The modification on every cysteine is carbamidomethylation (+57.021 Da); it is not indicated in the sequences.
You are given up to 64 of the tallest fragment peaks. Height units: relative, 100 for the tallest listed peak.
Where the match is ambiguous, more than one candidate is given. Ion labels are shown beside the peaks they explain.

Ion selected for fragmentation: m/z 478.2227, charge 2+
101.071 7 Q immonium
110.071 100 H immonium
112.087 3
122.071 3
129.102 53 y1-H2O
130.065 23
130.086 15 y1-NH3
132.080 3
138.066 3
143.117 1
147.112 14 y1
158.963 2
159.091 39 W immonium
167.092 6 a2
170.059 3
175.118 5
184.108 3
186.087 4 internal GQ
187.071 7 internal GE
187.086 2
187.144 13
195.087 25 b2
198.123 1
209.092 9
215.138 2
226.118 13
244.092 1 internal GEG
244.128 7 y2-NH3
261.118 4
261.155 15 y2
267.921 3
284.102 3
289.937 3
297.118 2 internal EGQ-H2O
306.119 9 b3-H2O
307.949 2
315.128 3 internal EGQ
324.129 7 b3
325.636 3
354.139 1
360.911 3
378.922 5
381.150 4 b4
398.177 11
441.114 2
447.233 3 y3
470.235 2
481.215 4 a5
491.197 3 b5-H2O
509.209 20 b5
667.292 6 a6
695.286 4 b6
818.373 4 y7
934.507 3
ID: HGEGQWNK - very strong, 99%
Theoretical neutral mass: 954.4308 Da | Precursor error: +0.1 ppm | Bonds covered: 7 of 7 | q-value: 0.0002 | Species: Rattus norvegicus | Measured neutral mass: 954.431 Da

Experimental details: The sample comes from Rattus norvegicus. enzyme=trypsin.